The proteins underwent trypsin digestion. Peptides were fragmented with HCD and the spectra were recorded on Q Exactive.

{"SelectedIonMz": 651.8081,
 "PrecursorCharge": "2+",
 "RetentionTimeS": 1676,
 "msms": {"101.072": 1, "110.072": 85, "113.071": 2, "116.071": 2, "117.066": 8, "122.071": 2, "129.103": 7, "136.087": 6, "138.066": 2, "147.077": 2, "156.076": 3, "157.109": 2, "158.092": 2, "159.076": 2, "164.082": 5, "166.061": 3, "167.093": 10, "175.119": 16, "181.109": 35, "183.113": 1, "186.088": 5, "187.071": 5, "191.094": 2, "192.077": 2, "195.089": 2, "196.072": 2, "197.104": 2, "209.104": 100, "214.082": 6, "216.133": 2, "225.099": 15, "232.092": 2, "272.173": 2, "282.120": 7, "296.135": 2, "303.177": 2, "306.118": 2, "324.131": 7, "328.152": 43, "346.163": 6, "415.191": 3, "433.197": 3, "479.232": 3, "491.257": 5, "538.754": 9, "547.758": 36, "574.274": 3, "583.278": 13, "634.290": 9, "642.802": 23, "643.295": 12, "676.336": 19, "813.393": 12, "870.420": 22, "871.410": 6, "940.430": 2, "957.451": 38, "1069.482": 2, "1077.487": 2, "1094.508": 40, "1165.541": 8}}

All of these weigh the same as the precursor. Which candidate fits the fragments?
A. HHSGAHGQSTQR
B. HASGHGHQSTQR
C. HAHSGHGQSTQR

HAHSGHGQSTQR (C). How many b and y ions match? 7 for A, 10 for B and 15 for C.

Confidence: confident, 99%
Labelled peaks: 175.119 is y1, 303.177 is y2, 491.257 is y4, 676.336 is y6, 813.393 is y7, 870.420 is y8, 957.451 is y9, 479.232 is y9++, 1094.508 is y10, 547.758 is y10++, 1165.541 is y11, 583.278 is y11++, 209.104 is b2, 346.163 is b3, 433.197 is b4, 157.109 is y1-H2O, 158.092 is y1-NH3, 940.430 is y9-NH3, 1077.487 is y10-NH3, 538.754 is y10-H2O++, 574.274 is y11-H2O++, 191.094 is b2-H2O, 328.152 is b3-H2O, 181.109 is a2, 642.802 is prec-H2O++, 643.295 is prec-NH3++, 167.093 is int GH-CO, 186.088 is int GQ, 195.089 is int GH, 197.104 is int HS-CO, 225.099 is int HS, 282.120 is int HSG, 296.135 is int AHS, 101.072 is immonium Q, 110.072 is immonium H